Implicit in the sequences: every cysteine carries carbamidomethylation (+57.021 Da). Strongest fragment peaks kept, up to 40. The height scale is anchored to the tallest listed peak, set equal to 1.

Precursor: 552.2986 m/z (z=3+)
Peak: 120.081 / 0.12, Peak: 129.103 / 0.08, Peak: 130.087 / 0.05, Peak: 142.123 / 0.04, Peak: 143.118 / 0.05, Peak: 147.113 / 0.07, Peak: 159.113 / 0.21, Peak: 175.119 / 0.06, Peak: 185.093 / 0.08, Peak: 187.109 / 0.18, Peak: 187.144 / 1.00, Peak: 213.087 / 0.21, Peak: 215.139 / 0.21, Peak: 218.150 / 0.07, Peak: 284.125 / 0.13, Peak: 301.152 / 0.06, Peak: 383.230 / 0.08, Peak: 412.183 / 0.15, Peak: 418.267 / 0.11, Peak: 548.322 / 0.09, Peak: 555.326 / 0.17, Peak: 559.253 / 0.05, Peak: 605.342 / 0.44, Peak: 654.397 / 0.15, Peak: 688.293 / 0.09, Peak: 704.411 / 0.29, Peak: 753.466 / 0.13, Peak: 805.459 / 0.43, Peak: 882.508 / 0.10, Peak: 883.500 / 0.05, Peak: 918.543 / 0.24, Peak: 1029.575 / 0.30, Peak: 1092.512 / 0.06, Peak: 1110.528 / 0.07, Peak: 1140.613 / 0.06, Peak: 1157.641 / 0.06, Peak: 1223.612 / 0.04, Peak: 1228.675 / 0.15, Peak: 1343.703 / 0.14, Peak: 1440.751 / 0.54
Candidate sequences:
  TLPDAQFEVVHSLAK [0.99]
Mods: none
Elemental formula: C75H119N19O23
Bond coverage: 12 of 14
Observed mass: 1653.874 Da
Order taken from the database: T1-L2, S12-L13
Fragment ions:
120.081 → immonium F
129.103 → y1-18
130.087 → y1-17
147.113 → y1
185.093 → PD-28 internal
187.144 → a2
213.087 → PD internal
215.139 → b2
218.150 → y2
284.125 → PDA internal
412.183 → PDAQ internal
418.267 → y4
555.326 → y5
559.253 → PDAQF internal
654.397 → y6
688.293 → PDAQFE internal
753.466 → y7
882.508 → y8
1029.575 → y9
1140.613 → y10-17
1157.641 → y10
1228.675 → y11
1343.703 → y12
1440.751 → y13

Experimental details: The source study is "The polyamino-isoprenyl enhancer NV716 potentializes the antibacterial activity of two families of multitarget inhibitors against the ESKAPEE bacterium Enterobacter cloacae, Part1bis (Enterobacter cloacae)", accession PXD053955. The sample is from Enterobacter cloacae. Conditions of this sample: strain: ATCC 23355; material: cell lysate; extract: streptavidin enrichment of click-labelled proteins. Proteins were subjected to digestion with trypsin. The peptides were measured on Q Exactive Plus. Multiply charged fragments may be listed at their singly charged m/z, since the data were charge-deconvoluted.